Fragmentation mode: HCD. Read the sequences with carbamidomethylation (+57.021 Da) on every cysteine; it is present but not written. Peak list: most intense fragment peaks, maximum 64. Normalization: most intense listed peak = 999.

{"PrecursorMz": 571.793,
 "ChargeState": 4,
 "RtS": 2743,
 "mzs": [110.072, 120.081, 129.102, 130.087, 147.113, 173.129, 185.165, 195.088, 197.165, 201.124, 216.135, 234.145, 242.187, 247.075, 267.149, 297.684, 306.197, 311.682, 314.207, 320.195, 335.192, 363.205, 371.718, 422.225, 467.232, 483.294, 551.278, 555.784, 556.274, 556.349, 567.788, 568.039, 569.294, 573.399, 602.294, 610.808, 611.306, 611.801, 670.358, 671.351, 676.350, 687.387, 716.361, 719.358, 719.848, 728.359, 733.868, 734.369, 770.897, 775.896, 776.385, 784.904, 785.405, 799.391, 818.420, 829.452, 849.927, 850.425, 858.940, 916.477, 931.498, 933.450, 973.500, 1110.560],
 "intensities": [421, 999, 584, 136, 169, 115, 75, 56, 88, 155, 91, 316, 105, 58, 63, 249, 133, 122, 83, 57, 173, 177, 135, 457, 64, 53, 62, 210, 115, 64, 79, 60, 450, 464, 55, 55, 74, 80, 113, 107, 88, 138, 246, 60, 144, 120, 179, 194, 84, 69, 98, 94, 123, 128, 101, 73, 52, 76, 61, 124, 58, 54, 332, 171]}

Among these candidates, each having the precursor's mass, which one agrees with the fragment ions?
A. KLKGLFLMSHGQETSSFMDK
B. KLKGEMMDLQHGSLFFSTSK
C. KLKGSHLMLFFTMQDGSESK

Choice B, KLKGEMMDLQHGSLFFSTSK. Looking at matched b and y ions, we get 4 for A, 23 for B and 4 for C.

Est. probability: 0.99
Assigned peaks:
147.113  y(1)
234.145  y(2)
335.192  y(3)
422.225  y(4)
569.294  y(5)
716.361  y(6)
829.452  y(7)
916.477  y(8)
973.500  y(9)
1110.560  y(10)
555.784  y(10)^2
676.350  y(12)^2
733.868  y(13)^2
799.391  y(14)^2
719.358  y(19)^3
242.187  b(2)
556.349  b(5)
687.387  b(6)
818.420  b(7)
933.450  b(8)
467.232  b(8)^2
728.359  b(13)^2
784.904  b(14)^2
129.102  y(1)-18
130.087  y(1)-17
216.135  y(2)-18
551.278  y(5)-18
610.808  y(11)-18^2
611.306  y(11)-17^2
670.358  b(6)-17
719.848  b(13)-17^2
775.896  b(14)-18^2
776.385  b(14)-17^2
849.927  b(15)-17^2
173.129  internal-SL-28
195.088  internal-HG
201.124  internal-SL
247.075  internal-MD
110.072  immonium H
120.081  immonium F
734.369  y(13)^2 13C
785.405  b(14)^2 13C
850.425  b(15)-17^2 13C